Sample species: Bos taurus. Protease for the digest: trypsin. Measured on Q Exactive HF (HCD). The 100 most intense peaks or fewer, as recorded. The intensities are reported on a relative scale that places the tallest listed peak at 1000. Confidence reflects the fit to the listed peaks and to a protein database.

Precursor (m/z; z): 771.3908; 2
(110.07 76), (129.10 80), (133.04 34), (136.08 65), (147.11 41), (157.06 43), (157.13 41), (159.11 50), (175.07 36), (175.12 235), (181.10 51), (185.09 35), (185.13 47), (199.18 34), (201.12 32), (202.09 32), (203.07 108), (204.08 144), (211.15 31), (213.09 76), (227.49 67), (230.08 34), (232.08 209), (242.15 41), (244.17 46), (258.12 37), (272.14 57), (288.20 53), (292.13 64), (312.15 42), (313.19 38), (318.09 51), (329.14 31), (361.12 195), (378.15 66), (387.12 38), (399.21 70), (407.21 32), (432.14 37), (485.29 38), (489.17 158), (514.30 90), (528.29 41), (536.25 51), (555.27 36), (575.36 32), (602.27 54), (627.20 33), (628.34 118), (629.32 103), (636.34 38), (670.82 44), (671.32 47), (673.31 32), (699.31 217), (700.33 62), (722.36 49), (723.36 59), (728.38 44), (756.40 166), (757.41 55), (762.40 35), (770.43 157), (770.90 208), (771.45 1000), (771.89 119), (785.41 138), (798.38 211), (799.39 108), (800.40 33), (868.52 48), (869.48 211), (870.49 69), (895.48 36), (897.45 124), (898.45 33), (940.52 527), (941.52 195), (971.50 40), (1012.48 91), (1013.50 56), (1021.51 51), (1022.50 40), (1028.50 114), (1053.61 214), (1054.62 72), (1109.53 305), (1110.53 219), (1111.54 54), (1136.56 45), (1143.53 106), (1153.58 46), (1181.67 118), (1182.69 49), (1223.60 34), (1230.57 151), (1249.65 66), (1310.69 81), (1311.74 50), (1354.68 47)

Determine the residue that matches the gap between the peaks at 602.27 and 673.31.
gap=71.04; residue=alanine (A); residue mass=71.04

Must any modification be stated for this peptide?
Yes; carbamidomethylation on C1.

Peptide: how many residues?
Residue count: 13.

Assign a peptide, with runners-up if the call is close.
{"C[+57.0215]AEQIALQNPELR": 0.99}

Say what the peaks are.
y8 at 940.52; y1 at 175.12; y9 at 1053.61; y7 at 869.48; b2 at 232.08; b3 at 361.12; y8 isotope at 941.52; y6 at 756.40; b4 at 489.17; a2 at 204.08; y5 at 628.34; y10 at 1181.67; y4 at 514.30; y11 at 1310.69; y7 isotope at 870.49; b5 at 602.27; y2 at 288.20; internal QIA at 313.19; a1 at 133.04; b6 at 673.31; internal AEQ at 329.14
Probable co-eluting peptide: SDDNPDVVYETMR, charge 2, m/z 770.83; its peaks: b2 at 203.07; b3 at 318.09; y3 at 407.21; y5 at 699.31; y6 at 798.38; y7 at 897.45; y8 at 1012.48; y9 at 1109.53